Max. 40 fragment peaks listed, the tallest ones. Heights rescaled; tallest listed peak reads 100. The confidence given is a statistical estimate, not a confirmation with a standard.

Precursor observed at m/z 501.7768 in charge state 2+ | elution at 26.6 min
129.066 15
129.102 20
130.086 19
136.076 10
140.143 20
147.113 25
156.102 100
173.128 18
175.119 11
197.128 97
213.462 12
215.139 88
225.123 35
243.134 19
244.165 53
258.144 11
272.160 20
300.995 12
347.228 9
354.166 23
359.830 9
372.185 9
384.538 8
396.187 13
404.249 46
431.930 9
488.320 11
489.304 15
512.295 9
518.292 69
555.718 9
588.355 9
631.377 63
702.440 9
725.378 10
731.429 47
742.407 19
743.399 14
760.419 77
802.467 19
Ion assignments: 147.11: y_1 | 347.23: y_2 | 404.25: y_3 | 518.29: y_4 | 631.38: y_5 | 760.42: y_6 | 243.13: b_2 | 129.10: y_1-18 | 130.09: y_1-17 | 742.41: y_6-18 | 743.40: y_6-17 | 225.12: b_2-18 | 354.17: b_3-18 | 215.14: a_2 | 258.14: internal GK[+72.0211] | 372.19: internal NGK[+72.0211]
Match: EIELNGK[+72.0211]K, probability 90%
Modifications: lactylation on K7; Elemental formula: C43H75N11O16; Monoisotopic mass: 1001.5393 Da; Precursor error: -0.3 ppm; Intensity explained: 50%; Cleavages seen: 6 of 7; Residues whose order the peaks leave open: E1-I2

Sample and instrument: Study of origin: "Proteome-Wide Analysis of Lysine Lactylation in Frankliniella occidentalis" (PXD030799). The material is from Frankliniella sp. BIOUG14947-G11. The proteins were cleaved with trypsin. MS/MS on Q Exactive HF, fragmentation by HCD.